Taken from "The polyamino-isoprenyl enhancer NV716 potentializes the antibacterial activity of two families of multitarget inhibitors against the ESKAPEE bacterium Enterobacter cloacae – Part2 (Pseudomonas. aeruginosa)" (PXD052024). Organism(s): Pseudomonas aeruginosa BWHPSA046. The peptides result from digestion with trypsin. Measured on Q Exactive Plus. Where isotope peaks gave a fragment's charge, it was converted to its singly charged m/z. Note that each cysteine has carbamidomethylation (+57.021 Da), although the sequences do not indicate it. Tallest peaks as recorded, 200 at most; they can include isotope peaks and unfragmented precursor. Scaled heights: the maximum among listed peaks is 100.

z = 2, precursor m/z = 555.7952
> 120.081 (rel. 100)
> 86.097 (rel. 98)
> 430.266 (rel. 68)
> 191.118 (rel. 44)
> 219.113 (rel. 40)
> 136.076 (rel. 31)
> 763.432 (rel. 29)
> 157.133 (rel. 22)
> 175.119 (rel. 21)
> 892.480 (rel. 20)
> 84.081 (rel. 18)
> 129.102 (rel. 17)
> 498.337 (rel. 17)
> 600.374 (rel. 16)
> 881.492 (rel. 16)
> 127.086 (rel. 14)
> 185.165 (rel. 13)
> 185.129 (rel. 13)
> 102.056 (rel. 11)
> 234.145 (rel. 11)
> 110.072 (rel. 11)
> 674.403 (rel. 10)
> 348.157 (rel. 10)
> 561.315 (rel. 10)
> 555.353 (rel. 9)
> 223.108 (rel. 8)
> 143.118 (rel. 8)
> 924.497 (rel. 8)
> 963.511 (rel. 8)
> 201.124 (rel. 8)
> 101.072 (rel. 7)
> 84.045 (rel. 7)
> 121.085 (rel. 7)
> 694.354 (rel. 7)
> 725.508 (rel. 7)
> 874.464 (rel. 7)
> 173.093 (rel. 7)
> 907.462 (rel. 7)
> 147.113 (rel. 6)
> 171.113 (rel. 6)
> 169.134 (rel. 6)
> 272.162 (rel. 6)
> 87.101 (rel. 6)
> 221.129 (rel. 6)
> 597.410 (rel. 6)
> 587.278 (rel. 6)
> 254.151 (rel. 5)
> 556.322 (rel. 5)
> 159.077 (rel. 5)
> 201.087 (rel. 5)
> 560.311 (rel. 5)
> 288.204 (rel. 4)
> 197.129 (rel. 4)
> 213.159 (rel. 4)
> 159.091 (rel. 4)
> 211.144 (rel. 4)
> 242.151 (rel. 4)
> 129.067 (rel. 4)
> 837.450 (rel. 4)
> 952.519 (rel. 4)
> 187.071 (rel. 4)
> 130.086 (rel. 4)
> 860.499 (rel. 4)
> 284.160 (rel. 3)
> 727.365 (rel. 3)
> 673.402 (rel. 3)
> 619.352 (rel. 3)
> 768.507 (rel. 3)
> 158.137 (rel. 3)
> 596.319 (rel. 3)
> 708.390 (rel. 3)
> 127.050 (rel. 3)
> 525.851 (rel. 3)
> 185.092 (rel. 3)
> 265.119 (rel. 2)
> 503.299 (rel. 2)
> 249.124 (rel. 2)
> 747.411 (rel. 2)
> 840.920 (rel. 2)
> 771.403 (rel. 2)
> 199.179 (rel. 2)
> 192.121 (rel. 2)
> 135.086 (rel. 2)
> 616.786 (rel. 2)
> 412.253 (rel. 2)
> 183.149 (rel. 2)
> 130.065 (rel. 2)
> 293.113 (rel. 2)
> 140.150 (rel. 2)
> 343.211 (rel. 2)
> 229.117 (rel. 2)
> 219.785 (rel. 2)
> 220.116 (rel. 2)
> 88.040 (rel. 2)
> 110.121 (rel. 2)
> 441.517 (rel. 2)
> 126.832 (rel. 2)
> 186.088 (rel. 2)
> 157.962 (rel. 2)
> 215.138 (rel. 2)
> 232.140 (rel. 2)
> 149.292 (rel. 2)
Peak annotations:
ion	m/z
immonium F	120.081
immonium L/I	86.097
y4+	430.266
a2+	191.118
b2+	219.113
immonium Y	136.076
y7+	763.432
y8+	892.480
immonium K-NH3	84.081
y1-H2O+	129.102
y6+	600.374
immonium E	102.056
y2+	234.145
b3+	348.157
int GL-CO	143.118
y9+	963.511
immonium E-H2O	84.045
immonium F iso1	121.085
y8-H2O+	874.464
int AE-CO	173.093
y1+	147.113
int GL	171.113
int PV-CO	169.134
immonium L/I iso1	87.101
int AE	201.087
int PV	197.129
int LP	211.144
y1-NH3+	130.086
int PVS	284.160
int EY-CO	265.119
a2+ iso1	192.121
y4-H2O+	412.253
int LP-CO	183.149
int EY	293.113
b2+ iso1	220.116
Proposed peptide: FAEYGLPVSK [0.99]
Theoretical neutral mass: 1109.5757 Da | Mass error: +0.1 ppm | Matched intensity: 63% | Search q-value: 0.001 | Precursor neutral mass: 1109.576 Da